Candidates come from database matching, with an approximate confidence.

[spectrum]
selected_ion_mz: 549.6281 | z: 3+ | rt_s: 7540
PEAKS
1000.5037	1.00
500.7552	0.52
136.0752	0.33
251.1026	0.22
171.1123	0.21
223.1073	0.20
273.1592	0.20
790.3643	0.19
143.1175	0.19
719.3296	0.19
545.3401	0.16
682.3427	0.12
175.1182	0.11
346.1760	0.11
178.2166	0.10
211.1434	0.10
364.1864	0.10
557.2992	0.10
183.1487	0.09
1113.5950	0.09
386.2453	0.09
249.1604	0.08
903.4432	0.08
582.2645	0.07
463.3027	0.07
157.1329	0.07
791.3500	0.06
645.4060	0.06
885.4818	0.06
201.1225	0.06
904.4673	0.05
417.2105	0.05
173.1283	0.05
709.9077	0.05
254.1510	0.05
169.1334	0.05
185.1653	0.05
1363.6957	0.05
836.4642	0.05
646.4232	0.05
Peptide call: VAISYLPLAHMFER
Certainty: secure, 99%
Chemical formula: C77H119N19O19S | Calculated monoisotopic mass: 1645.8650 Da | Mass error: -1.6 ppm | Intensity explained: 75% | Organism: Homo sapiens | Measured neutral mass: 1645.862 Da | Specificity: one end was not made by the enzyme
Peak assignments: y1 (175.1182), y4 (582.2645), y5 (719.3296), y6 (790.3643), y7 (903.4432), y8 (1000.5037), y8^2 (500.7552), y9 (1113.5950), y9^2 (557.2992), y11 (1363.6957), y11^2 (682.3427), b2 (171.1123), a2 (143.1175), int. IS-28 (173.1283), int. LP-28 (183.1487), int. IS (201.1225), int. LP (211.1434), int. SY-28 (223.1073), int. SY (251.1026), int. ISY-18 (346.1760), int. ISY (364.1864), Y immonium (136.0752)

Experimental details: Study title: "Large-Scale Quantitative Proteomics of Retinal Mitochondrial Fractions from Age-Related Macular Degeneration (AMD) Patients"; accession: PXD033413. The sample analysed here came from Homo sapiens. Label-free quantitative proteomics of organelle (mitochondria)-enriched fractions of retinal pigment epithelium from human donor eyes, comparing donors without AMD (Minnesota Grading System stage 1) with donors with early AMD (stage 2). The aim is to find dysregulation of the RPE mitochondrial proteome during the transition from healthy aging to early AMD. The sample: material: retinal pigment epithelium, organelle-enriched fraction; clinical group: early AMD (Minnesota Grading System stage 2). enzyme=trypsin. The measurements were made on Orbitrap Fusion Lumos.